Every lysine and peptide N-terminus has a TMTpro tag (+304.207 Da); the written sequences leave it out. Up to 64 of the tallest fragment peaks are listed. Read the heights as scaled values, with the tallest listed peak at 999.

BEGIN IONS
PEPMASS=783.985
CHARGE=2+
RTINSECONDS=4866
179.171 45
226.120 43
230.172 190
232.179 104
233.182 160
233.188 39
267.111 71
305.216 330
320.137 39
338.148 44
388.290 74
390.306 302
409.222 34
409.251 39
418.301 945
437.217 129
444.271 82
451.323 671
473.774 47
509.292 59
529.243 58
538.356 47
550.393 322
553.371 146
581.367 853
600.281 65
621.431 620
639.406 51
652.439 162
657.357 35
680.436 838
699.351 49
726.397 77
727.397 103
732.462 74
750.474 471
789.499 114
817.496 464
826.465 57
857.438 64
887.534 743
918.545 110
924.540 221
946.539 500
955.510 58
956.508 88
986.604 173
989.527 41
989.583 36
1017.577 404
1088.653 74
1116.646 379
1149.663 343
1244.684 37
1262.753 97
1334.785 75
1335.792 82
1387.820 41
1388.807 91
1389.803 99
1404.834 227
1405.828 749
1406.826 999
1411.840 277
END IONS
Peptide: LYVHEAVK [almost certain, 99%]
Modifications: only the fixed ones; Bonds covered: 7 of 7; Protein: Plectin (Plec, Q9QXS1); Organism: Mus musculus; Neutral mass: 1565.955 Da; Residues the ladder does not order: none
Fragment ions:
b1	418.301
b2	581.367
b3	680.436
y5	887.534
y1	451.323
y3	621.431
b5	946.539
y4	750.474
b4	817.496
b6	1017.577
b7	1116.646
y7	1149.663
intact tag	305.216
y2	550.393
a1	390.306
y6	986.604
a3	652.439
a2	553.371
internal VHEA	437.217
a4	789.499
a5	918.545
y5²⁺	444.271
y4-H2O	732.462
a7	1088.653
internal HE	267.111
b6²⁺	509.292
internal YVHE	529.243
b5²⁺	473.774
internal HEA	338.148
b4²⁺	409.251
internal HEA-H2O	320.137
a6	989.583

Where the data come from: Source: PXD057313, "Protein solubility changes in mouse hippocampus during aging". Material from Mus musculus was analysed. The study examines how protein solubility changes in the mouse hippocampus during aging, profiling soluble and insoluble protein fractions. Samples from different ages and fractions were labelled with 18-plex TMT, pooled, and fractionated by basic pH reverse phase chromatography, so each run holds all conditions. Conditions of this sample: run type: fraction series; material: hippocampus; fraction: 8. Digested with trypsin. Which instrument and fragmentation? Orbitrap Exploris 480 and HCD.